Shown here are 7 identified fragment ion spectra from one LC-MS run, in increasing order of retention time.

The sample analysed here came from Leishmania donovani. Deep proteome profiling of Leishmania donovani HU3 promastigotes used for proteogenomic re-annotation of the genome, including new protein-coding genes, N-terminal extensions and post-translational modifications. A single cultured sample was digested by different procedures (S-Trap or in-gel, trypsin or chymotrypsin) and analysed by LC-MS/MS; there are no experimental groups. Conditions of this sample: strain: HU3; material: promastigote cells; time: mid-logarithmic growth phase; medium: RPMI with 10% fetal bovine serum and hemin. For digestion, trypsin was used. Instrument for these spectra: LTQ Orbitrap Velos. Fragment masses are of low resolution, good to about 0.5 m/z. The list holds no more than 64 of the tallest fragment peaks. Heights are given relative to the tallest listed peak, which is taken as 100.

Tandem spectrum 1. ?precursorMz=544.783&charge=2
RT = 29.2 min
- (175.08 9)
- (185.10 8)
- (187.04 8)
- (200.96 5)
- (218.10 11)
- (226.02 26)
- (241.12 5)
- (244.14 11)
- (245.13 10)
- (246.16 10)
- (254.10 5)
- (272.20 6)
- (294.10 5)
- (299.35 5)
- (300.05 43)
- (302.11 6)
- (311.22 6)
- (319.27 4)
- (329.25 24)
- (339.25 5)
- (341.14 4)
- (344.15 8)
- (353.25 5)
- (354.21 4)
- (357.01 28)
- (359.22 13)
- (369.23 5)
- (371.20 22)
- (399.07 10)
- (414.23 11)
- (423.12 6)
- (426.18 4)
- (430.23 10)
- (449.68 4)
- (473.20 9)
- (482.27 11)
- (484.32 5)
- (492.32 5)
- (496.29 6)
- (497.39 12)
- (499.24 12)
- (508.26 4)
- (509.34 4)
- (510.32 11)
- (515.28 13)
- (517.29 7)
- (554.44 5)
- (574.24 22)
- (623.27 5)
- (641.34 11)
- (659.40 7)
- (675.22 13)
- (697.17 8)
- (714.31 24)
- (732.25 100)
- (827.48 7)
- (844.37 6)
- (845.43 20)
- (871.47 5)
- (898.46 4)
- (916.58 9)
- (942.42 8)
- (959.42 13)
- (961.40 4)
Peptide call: ATAIGTGSPDAK - firm, 99%
Explained intensity: 51%; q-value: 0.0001
Fragment annotation:
| m/z | ion |
|---|---|
| 218.10 | y2+ |
| 430.23 | y4+ |
| 517.29 | y5+ |
| 574.24 | y6+ |
| 675.22 | y7+ |
| 732.25 | y8+ |
| 845.43 | y9+ |
| 916.58 | y10+ |
| 509.34 | y11++ |
| 244.14 | b3+ |
| 414.23 | b5+ |
| 515.28 | b6+ |
| 659.40 | b8+ |
| 871.47 | b10+ |
| 942.42 | b11+ |
| 499.24 | y5-H2O+ |
| 714.31 | y8-H2O+ |
| 827.48 | y9-H2O+ |
| 898.46 | y10-H2O+ |
| 226.02 | b3-H2O+ |
| 339.25 | b4-H2O+ |
| 641.34 | b8-H2O+ |
| 329.25 | a4+ or y7-H2O++ |

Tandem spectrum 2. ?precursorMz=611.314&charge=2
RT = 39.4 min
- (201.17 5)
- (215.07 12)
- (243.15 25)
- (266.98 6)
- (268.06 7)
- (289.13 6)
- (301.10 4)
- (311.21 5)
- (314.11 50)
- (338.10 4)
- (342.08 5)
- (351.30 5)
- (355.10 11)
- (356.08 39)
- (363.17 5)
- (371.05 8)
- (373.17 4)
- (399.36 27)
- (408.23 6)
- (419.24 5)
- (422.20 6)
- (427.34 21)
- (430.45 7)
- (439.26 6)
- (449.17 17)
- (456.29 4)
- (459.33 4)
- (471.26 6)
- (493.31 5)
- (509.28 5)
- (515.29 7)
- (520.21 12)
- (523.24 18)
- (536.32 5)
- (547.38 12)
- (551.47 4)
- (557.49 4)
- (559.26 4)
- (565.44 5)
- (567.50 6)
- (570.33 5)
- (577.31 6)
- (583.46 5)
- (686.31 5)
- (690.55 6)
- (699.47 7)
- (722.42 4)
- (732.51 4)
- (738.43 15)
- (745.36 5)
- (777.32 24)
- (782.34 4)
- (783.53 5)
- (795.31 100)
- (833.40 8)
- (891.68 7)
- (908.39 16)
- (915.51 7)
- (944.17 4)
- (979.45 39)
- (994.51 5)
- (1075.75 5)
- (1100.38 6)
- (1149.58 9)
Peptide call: IEAIGNTTM(ox)QK - firm, 99%
Explained intensity: 53%; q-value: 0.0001
Fragment annotation:
| m/z | ion |
|---|---|
| 422.20 | y3+ |
| 523.24 | y4+ |
| 738.43 | y6+ |
| 795.31 | y7+ |
| 908.39 | y8+ |
| 979.45 | y9+ |
| 243.15 | b2+ |
| 314.11 | b3+ |
| 427.34 | b4+ |
| 699.47 | b7+ |
| 777.32 | y7-H2O+ |
| 782.34 | b8-H2O+ |
| 215.07 | a2+ |
| 399.36 | a4+ |
| 456.29 | a5+ |
| 570.33 | a6+ |

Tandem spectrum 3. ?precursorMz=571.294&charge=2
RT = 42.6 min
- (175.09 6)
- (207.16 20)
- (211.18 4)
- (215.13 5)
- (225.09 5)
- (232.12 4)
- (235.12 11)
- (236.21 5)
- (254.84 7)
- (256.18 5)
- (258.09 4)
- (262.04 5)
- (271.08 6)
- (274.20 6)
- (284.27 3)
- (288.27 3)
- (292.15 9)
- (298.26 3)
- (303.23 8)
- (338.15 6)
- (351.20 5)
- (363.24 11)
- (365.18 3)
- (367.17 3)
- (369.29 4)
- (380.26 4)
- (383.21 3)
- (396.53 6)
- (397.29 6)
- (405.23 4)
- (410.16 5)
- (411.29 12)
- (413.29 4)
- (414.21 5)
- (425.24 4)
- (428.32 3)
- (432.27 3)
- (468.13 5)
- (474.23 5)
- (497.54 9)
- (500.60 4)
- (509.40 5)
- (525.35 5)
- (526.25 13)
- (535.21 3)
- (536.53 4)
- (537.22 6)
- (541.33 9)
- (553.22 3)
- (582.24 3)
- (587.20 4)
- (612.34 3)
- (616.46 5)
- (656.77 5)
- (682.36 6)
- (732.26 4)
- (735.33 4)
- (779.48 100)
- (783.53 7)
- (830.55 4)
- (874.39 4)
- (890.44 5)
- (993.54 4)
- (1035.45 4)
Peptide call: AYQPGVDVHR - firm, 99%
Explained intensity: 44%; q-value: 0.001
Fragment annotation:
| m/z | ion |
|---|---|
| 175.09 | y1+ |
| 411.29 | y3+ |
| 526.25 | y4+ |
| 682.36 | y6+ |
| 779.48 | y7+ |
| 235.12 | b2+ |
| 363.24 | b3+ |
| 616.46 | b6+ |
| 830.55 | b8+ |
| 890.44 | y8-NH3+ |
| 207.16 | a2+ |
| 432.27 | a4+ |

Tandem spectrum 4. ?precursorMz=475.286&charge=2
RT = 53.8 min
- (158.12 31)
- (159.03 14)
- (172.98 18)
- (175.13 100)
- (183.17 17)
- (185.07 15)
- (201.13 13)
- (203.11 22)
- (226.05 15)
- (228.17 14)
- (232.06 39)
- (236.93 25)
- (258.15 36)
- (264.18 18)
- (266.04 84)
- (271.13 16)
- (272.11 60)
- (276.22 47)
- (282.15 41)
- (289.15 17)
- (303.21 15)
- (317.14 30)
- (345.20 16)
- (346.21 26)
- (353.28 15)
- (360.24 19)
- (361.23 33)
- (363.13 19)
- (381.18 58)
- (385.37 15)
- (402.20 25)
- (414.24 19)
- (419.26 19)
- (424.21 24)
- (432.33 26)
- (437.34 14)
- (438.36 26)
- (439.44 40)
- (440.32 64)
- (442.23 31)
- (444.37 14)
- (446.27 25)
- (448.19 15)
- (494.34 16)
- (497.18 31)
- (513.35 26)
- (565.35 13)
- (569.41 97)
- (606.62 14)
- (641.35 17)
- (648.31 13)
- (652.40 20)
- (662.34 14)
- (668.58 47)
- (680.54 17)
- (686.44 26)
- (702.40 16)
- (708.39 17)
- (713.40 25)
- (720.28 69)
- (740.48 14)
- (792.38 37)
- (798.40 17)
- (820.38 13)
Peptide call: SGHVIAIPR - firm, 99%
Explained intensity: 27%; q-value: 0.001
Fragment annotation:
| m/z | ion |
|---|---|
| 175.13 | y1+ |
| 272.11 | y2+ |
| 385.37 | y3+ |
| 569.41 | y5+ |
| 668.58 | y6+ |
| 282.15 | b3+ |
| 381.18 | b4+ |
| 494.34 | b5+ |
| 565.35 | b6+ |
| 264.18 | b3-H2O+ |
| 363.13 | b4-H2O+ |

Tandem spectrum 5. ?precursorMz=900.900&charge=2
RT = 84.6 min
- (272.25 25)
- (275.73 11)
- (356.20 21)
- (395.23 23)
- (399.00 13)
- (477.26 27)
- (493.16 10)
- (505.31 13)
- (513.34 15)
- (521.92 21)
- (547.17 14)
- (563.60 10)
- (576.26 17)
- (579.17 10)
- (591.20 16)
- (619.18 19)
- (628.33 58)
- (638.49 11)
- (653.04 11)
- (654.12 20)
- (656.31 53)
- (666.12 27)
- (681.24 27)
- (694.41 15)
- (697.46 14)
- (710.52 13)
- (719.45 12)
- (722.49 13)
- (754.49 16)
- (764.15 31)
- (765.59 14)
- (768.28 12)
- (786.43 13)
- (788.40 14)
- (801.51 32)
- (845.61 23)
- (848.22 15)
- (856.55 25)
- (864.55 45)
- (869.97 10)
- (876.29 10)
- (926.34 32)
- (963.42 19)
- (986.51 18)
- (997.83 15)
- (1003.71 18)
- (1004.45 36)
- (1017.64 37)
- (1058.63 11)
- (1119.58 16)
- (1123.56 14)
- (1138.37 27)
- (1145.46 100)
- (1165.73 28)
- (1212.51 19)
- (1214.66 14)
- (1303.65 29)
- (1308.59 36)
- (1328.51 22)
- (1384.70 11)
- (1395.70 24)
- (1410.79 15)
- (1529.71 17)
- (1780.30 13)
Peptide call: TNNYYAATGGC(cam)PC(cam)VPR - good, 90%
Explained intensity: 24%; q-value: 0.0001
Fragment annotation:
| m/z | ion |
|---|---|
| 272.25 | y2+ |
| 628.33 | y5+ |
| 788.40 | y6+ |
| 1145.46 | y11+ |
| 1308.59 | y12+ |
| 493.16 | b4+ |
| 656.31 | b5+ |
| 1529.71 | b14+ |
| 513.34 | y4-H2O+ |

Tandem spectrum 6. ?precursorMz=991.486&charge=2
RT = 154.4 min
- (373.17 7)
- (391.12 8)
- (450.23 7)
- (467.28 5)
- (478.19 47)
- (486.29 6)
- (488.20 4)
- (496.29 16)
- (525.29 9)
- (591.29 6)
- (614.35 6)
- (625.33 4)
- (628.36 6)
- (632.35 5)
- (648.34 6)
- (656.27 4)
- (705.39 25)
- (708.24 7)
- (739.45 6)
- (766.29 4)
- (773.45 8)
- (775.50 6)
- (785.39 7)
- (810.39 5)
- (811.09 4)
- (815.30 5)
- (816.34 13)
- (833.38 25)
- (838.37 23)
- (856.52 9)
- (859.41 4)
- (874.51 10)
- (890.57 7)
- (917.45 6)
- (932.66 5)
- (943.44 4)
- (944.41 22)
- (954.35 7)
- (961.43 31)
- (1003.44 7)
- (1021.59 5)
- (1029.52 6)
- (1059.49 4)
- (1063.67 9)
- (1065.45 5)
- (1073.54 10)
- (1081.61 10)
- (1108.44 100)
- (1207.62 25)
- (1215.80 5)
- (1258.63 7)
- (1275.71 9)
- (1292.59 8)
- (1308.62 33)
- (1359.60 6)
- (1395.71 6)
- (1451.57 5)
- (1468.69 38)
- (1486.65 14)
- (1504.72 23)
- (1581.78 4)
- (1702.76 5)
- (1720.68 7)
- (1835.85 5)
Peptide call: ELASLC(cam)TVFQQNISEDK - firm, 99%
Explained intensity: 67%; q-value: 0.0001
Fragment annotation:
| m/z | ion |
|---|---|
| 391.12 | y3+ |
| 478.19 | y4+ |
| 591.29 | y5+ |
| 705.39 | y6+ |
| 833.38 | y7+ |
| 961.43 | y8+ |
| 1108.44 | y9+ |
| 1207.62 | y10+ |
| 1308.62 | y11+ |
| 1468.69 | y12+ |
| 1581.78 | y13+ |
| 874.51 | b8+ |
| 1021.59 | b9+ |
| 1504.72 | b13+ |
| 1720.68 | b15+ |
| 815.30 | y7-H2O+ |
| 816.34 | y7-NH3+ |
| 943.44 | y8-H2O+ |
| 944.41 | y8-NH3+ |
| 1451.57 | y12-NH3+ |
| 496.29 | b5-H2O+ |
| 656.27 | b6-H2O+ |
| 856.52 | b8-H2O+ |
| 1003.44 | b9-H2O+ |
| 1486.65 | b13-H2O+ |
| 1702.76 | b15-H2O+ |
| 486.29 | a5+ |

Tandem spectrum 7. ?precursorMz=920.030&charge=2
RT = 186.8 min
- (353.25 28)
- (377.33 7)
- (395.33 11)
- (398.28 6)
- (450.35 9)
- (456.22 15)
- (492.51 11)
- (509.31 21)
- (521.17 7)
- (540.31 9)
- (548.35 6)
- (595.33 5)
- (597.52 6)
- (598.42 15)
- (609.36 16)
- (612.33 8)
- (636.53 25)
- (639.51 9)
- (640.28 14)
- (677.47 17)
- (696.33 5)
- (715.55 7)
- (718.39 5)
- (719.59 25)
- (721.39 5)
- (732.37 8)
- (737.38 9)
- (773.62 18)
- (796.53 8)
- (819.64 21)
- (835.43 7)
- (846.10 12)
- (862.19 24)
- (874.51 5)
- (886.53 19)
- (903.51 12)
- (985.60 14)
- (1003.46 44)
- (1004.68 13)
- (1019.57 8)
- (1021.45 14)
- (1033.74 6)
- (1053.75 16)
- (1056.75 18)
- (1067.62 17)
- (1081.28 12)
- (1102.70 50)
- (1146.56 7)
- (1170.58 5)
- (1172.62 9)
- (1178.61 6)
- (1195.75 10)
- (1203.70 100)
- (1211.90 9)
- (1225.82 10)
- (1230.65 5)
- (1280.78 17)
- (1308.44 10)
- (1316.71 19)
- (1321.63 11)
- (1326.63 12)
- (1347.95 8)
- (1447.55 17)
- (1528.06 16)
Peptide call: VVNPLLTVDDEVLTALK - good, 90%
Explained intensity: 38%; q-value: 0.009
Fragment annotation:
| m/z | ion |
|---|---|
| 773.62 | y7+ |
| 1003.46 | y9+ |
| 1102.70 | y10+ |
| 1203.70 | y11+ |
| 1316.71 | y12+ |
| 715.55 | y13++ |
| 636.53 | b6+ |
| 737.38 | b7+ |
| 1195.75 | b11+ |
| 985.60 | y9-H2O+ |
| 719.59 | b7-H2O+ |
| 819.64 | b8-NH3+ |
| 1178.61 | b11-NH3+ |